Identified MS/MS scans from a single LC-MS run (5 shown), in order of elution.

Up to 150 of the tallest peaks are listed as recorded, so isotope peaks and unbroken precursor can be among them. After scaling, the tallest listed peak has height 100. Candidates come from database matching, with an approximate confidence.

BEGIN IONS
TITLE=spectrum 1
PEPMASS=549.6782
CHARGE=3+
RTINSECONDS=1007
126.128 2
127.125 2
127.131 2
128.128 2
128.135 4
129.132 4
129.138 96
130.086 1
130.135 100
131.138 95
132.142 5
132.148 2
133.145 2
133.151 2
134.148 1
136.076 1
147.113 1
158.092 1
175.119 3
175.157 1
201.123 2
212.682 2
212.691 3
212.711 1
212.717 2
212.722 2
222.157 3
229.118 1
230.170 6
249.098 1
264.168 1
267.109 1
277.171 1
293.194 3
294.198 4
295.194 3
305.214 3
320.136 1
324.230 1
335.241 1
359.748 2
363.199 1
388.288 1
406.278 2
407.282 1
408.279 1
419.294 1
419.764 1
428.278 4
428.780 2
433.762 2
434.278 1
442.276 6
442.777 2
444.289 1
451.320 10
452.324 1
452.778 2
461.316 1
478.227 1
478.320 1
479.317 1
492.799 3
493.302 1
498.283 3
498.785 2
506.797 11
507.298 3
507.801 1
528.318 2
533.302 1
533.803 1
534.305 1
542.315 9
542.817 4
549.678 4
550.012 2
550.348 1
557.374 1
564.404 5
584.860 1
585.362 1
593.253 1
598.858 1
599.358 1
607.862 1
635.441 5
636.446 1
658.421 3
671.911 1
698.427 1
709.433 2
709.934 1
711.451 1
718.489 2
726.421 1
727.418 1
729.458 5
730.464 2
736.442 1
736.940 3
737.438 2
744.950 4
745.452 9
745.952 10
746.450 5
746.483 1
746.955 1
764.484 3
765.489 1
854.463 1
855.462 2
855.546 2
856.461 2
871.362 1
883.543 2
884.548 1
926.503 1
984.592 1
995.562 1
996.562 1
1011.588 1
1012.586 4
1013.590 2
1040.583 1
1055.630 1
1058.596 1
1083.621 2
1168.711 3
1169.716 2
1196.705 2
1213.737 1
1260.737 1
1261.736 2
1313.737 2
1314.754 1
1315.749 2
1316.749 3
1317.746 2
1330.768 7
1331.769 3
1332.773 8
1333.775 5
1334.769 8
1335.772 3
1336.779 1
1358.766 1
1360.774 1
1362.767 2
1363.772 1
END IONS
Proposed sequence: [TMTpro]-RITAHEALK[TMTpro]
ID confidence: 0.99
Competing matches: n/a
Formula: C61[13C]14H129N17[15N]4O19
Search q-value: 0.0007
Order not shown by the fragments: I2-A4
Labelled peaks:
126.128  reporter
127.125  reporter
127.131  reporter
128.128  reporter
128.135  reporter
129.132  reporter
129.138  reporter
130.135  reporter
131.138  reporter
132.142  reporter
132.148  reporter
133.145  reporter
133.151  reporter
134.148  reporter
305.214  whole tag
433.762  b5-17^2+
442.276  b5^2+
442.777  b5^2+ 13C
451.320  y1
452.324  y1 13C
461.316  b1
498.283  b6-17^2+
498.785  b6-17^2+ 13C
506.797  b6^2+
507.298  b6^2+ 13C
507.801  b6^2+ 13C2
533.803  b7-17^2+
534.305  b7-17^2+ 13C
542.315  b7^2+
542.817  b7^2+ 13C
549.678  prec^3+
550.012  prec^3+ 13C
550.348  prec^3+ 13C2
557.374  b2-17
564.404  y2
598.858  b8^2+
599.358  b8^2+ 13C
635.441  y3
636.446  y3 13C
658.421  b3-17
718.489  a4
729.458  b4-17
730.464  b4-17 13C
746.483  b4
764.484  y4
765.489  y4 13C
855.546  a5
883.543  b5
884.548  b5 13C
984.592  a6
995.562  b6-17
996.562  b6-17 13C
1012.586  b6
1013.590  b6 13C
1055.630  a7
1083.621  b7
1168.711  y8-18
1169.716  y8-18 13C
1196.705  b8

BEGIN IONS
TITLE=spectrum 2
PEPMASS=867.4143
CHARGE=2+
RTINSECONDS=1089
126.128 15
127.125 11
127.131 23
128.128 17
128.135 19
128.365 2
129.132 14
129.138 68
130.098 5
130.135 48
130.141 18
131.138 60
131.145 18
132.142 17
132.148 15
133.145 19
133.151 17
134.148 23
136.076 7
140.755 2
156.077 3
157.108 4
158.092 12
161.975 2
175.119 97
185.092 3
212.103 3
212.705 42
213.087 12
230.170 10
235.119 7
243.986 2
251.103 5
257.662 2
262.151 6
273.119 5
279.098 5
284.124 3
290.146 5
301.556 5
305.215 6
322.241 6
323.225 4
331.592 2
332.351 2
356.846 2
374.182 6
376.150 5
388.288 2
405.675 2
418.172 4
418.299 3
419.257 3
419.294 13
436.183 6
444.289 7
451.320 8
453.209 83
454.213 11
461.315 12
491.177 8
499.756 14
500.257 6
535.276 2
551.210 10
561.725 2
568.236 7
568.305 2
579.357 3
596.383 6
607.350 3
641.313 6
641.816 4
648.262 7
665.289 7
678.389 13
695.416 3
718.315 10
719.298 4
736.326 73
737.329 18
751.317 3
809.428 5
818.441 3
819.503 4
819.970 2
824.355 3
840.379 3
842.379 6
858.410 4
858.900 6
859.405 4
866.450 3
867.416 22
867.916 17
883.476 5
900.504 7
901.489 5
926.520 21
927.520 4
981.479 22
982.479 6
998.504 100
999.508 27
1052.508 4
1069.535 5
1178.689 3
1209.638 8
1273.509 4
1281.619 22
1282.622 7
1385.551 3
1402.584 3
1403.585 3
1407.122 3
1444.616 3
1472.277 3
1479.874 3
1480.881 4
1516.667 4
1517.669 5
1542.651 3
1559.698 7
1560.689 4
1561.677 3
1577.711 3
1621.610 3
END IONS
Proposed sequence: [TMTpro]-RYAMGDAPDYDR
ID confidence: 0.99
Competing matches: n/a
Formula: C68[13C]7H113N19[15N]2O24S
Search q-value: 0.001
Order not shown by the fragments: Y2-A3, M4-G5
Labelled peaks:
126.128  reporter
127.125  reporter
127.131  reporter
128.128  reporter
128.135  reporter
129.132  reporter
129.138  reporter
130.135  reporter
130.141  reporter
131.138  reporter
131.145  reporter
132.142  reporter
132.148  reporter
133.145  reporter
133.151  reporter
134.148  reporter
136.076  imm. Y
157.108  y1-18
158.092  y1-17
175.119  y1
185.092  int(PD-28)
213.087  int(PD)
251.103  int(DY-28)
273.119  y2-17
279.098  int(DY)
284.124  int(DAP)
290.146  y2
305.215  whole tag
376.150  int(PDY)
436.183  y3-17
453.209  y3
454.213  y3 13C
461.315  b1
491.177  int(PDYD)
499.756  b6^2+
500.257  b6^2+ 13C
535.276  b7^2+
551.210  y4-17
568.236  y4
596.383  a2
607.350  b2-17
641.313  b9^2+
641.816  b9^2+ 13C
648.262  y5-17
665.289  y5
678.389  b3-17
695.416  b3
718.315  y6-18
719.298  y6-17
736.326  y6
737.329  y6 13C
809.428  b4-17
858.410  prec-18^2+
858.900  prec-17^2+
859.405  prec-17^2+ 13C
867.416  prec^2+
867.916  prec^2+ 13C
883.476  b5
981.479  b6-17
982.479  b6-17 13C
998.504  b6
999.508  b6 13C
1052.508  b7-17
1069.535  b7
1273.509  y11
1281.619  b9
1282.622  b9 13C
1559.698  b11
1560.689  b11 13C

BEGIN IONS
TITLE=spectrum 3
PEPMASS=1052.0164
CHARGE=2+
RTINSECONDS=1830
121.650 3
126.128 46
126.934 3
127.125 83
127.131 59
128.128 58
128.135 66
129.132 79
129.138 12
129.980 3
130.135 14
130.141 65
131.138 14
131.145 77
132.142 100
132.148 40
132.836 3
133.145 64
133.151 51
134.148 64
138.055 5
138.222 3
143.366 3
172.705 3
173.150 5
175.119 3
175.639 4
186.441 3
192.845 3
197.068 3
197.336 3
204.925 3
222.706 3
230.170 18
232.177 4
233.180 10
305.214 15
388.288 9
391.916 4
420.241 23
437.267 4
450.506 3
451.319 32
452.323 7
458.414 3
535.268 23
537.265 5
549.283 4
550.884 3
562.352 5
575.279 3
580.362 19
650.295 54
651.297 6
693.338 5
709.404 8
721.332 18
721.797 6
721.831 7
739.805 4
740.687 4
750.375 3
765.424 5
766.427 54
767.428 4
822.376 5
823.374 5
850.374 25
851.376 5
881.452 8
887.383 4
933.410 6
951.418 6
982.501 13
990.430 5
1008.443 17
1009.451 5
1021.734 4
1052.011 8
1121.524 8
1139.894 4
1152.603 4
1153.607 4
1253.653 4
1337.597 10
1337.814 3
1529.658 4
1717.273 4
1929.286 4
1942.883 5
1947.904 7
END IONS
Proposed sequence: [TMTpro]-DDDAETGLTDGEEK[TMTpro]
ID confidence: 0.99
Competing matches: n/a
Formula: C74[13C]14H141N17[15N]4O37
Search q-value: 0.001
Order not shown by the fragments: none
Labelled peaks:
126.128  reporter
127.125  reporter
127.131  reporter
128.128  reporter
128.135  reporter
129.132  reporter
129.138  reporter
130.135  reporter
130.141  reporter
131.138  reporter
131.145  reporter
132.142  reporter
132.148  reporter
133.145  reporter
133.151  reporter
134.148  reporter
305.214  whole tag
420.241  b1
451.319  y1
452.323  y1 13C
535.268  b2
562.352  y2-18
580.362  y2
650.295  b3
651.297  b3 13C
693.338  a4
709.404  y3
721.332  b4
766.427  y4
767.428  y4 13C
822.376  a5
823.374  a5 13C
850.374  b5
851.376  b5 13C
881.452  y5
933.410  b6-18
951.418  b6
982.501  y6
990.430  b7-18
1008.443  b7
1009.451  b7 13C
1052.011  prec^2+
1121.524  b8
1152.603  y8
1153.607  y8 13C
1253.653  y9
1337.597  b10

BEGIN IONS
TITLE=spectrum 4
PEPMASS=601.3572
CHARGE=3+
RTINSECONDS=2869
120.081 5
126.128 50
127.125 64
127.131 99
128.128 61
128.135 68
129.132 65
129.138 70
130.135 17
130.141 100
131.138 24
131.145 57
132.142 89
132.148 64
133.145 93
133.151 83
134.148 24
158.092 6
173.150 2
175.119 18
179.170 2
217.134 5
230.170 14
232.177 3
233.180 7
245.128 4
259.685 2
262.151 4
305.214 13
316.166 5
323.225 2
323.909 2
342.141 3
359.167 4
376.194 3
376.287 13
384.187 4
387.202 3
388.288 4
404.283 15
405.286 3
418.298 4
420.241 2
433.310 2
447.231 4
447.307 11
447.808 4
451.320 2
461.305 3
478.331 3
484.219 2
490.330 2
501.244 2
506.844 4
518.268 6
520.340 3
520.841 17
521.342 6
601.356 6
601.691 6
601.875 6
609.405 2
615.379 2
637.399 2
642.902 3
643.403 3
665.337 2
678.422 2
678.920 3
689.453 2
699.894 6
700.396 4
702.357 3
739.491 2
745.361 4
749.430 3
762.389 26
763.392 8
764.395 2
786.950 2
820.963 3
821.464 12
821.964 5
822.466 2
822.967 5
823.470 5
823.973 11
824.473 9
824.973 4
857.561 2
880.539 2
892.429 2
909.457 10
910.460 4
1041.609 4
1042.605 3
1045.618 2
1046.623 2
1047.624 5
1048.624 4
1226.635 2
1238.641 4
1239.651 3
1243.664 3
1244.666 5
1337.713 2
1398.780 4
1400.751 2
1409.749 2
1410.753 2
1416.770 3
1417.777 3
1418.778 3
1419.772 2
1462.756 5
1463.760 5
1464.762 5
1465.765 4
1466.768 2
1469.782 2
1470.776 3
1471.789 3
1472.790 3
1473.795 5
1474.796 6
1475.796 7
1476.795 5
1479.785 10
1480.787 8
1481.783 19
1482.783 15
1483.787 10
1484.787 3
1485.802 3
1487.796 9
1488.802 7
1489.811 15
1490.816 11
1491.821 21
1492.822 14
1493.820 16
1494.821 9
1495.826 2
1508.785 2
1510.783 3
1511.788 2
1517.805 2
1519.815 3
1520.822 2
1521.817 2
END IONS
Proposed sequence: [TMTpro]-VGK[TMTpro]FPFAANSR
ID confidence: 0.99
Competing matches: n/a
Formula: C71[13C]14H134N18[15N]4O20
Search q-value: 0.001
Order not shown by the fragments: none
Labelled peaks:
120.081  imm. F
126.128  reporter
127.125  reporter
127.131  reporter
128.128  reporter
128.135  reporter
129.132  reporter
129.138  reporter
130.135  reporter
130.141  reporter
131.138  reporter
131.145  reporter
132.142  reporter
132.148  reporter
133.145  reporter
133.151  reporter
134.148  reporter
158.092  y1-17
175.119  y1
262.151  y2
305.214  whole tag
316.166  int(PFA)
359.167  y3-17
376.194  y3
376.287  a1
387.202  int(PFAA)
404.283  b1
405.286  b1 13C
433.310  a2
447.231  y4
447.307  b3^2+
447.808  b3^2+ 13C
461.305  b2
501.244  y5-17
518.268  y5
520.841  b4^2+
521.342  b4^2+ 13C
601.356  prec^3+
601.691  prec^3+ 13C
637.399  int(GK[TMTpro]F)
642.902  b6^2+
643.403  b6^2+ 13C
665.337  y6
678.422  b7^2+
699.894  y10^2+
700.396  y10^2+ 13C
745.361  y7-17
762.389  y7
763.392  y7 13C
764.395  y7 13C2
892.429  y8-17
909.457  y8
910.460  y8 13C
1398.780  y10

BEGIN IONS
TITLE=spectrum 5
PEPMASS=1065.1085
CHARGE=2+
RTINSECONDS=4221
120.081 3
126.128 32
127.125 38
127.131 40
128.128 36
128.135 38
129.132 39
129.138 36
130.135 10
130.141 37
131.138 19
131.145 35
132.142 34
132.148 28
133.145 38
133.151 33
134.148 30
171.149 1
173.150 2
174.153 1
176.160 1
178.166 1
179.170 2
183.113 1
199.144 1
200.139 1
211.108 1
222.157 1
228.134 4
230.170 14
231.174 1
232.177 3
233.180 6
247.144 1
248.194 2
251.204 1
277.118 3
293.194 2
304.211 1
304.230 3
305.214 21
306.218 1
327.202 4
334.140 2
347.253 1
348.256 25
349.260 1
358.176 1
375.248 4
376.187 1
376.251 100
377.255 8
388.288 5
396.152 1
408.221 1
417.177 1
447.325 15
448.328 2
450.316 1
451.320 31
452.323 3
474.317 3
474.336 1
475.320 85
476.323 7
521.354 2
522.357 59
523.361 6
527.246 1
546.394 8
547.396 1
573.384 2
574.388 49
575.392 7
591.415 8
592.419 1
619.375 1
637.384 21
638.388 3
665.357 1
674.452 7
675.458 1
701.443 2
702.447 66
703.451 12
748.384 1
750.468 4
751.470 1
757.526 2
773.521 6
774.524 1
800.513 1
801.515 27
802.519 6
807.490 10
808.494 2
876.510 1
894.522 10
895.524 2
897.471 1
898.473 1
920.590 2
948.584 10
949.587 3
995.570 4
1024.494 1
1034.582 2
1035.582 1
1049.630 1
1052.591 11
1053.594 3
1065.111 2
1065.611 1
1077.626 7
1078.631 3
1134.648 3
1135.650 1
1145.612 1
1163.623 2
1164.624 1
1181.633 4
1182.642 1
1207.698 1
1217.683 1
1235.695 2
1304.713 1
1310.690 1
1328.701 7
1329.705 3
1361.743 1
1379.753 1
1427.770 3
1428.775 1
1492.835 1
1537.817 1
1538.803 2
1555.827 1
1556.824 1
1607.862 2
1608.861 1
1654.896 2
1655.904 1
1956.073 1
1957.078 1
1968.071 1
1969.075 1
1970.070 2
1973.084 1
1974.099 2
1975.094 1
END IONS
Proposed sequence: [TMTpro]-AVVQVFEGTSGIDAK[TMTpro]
ID confidence: 0.99
Competing matches: n/a
Formula: C83[13C]14H159N19[15N]4O29
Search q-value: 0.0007
Order not shown by the fragments: none
Labelled peaks:
120.081  imm. F
126.128  reporter
127.125  reporter
127.131  reporter
128.128  reporter
128.135  reporter
129.132  reporter
129.138  reporter
130.135  reporter
130.141  reporter
131.138  reporter
131.145  reporter
132.142  reporter
132.148  reporter
133.145  reporter
133.151  reporter
134.148  reporter
171.149  int(VV-28)
199.144  int(VV)
200.139  int(VQ-28)
228.134  int(VQ)
247.144  int(VF)
277.118  int(FE)
305.214  whole tag
306.218  whole tag 13C
327.202  int(VVQ)
334.140  int(FEG)
348.256  a1
349.260  a1 13C
358.176  int(VFE-18)
376.187  int(VFE)
376.251  b1
377.255  b1 13C
447.325  a2
448.328  a2 13C
451.320  y1
452.323  y1 13C
475.320  b2
476.323  b2 13C
522.357  y2
523.361  y2 13C
546.394  a3
547.396  a3 13C
574.388  b3
575.392  b3 13C
619.375  y3-18
637.384  y3
638.388  y3 13C
674.452  a4
675.458  a4 13C
702.447  b4
703.451  b4 13C
750.468  y4
751.470  y4 13C
773.521  a5
774.524  a5 13C
801.515  b5
802.519  b5 13C
807.490  y5
808.494  y5 13C
876.510  y6-18
894.522  y6
895.524  y6 13C
920.590  a6
948.584  b6
949.587  b6 13C
995.570  y7
1034.582  y8-18
1035.582  y8-18 13C
1049.630  a7
1052.591  y8
1053.594  y8 13C
1065.111  prec^2+
1065.611  prec^2+ 13C
1077.626  b7
1078.631  b7 13C
1134.648  b8
1135.650  b8 13C
1163.623  y9-18
1164.624  y9-18 13C
1181.633  y9
1182.642  y9 13C
1207.698  a9
1217.683  b9-18
1235.695  b9
1304.713  b10-18
1310.690  y10-18
1328.701  y10
1329.705  y10 13C
1361.743  b11-18
1379.753  b11
1427.770  y11
1428.775  y11 13C
1492.835  b12
1537.817  y12-18
1538.803  y12-17
1555.827  y12
1556.824  y12 13C
1607.862  b13
1608.861  b13 13C
1654.896  y13
1655.904  y13 13C

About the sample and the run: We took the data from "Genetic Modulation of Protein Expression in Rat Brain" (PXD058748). The specimen is from Rattus norvegicus. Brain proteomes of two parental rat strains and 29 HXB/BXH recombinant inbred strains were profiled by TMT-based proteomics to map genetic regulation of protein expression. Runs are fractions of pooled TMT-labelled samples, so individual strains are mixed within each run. Sample conditions: material: whole brain. Cleaved with trypsin. These are HCD spectra acquired on Orbitrap Fusion.